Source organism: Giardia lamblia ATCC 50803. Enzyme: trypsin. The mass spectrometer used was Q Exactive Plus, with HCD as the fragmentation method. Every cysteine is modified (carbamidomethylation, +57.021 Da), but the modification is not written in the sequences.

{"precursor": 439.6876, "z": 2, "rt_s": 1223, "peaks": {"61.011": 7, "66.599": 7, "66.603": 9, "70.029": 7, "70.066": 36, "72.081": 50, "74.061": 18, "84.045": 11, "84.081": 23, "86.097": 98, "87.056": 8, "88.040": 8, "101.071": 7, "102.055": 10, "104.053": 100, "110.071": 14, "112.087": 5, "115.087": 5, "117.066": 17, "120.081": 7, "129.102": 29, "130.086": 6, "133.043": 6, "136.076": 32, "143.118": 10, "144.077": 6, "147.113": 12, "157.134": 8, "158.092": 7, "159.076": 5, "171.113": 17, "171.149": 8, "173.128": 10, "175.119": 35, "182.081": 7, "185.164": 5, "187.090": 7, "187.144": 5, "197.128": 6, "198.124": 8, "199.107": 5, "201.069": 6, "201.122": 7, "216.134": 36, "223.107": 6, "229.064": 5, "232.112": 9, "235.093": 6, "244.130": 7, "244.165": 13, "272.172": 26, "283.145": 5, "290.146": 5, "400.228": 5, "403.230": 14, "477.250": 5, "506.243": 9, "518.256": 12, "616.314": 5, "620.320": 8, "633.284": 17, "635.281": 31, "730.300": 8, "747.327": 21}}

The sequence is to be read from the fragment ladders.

The precursor m/z of 439.6876 at charge 2+ translates to a neutral mass of 877.361 Da.

Take water plus a proton (19.018) as the start and read the y series from the C-terminus:
y1 175.119: +156.101 = R
y2 290.146: +115.027 = D
y3 403.230: +113.084 = L/I
y4 518.256: +115.026 = D
y5 633.284: +115.028 = D
y6 747.327: +114.043 = N
From the final y ion to the full peptide (MH+): 131.04 = M

Calculated mass 877.360 Da; matched peptide MNDDLDR. Note that the steps do not separate L from I.

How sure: 99%
Explained peaks:
86.097 immonium L/I
87.056 immonium N
88.040 immonium D
104.053 immonium M
112.087 immonium R-NH3
158.092 y1-NH3
175.119 y1
229.064 b2-NH3
290.146 y2
403.230 y3
518.256 y4
633.284 y5
730.300 y6-NH3
747.327 y6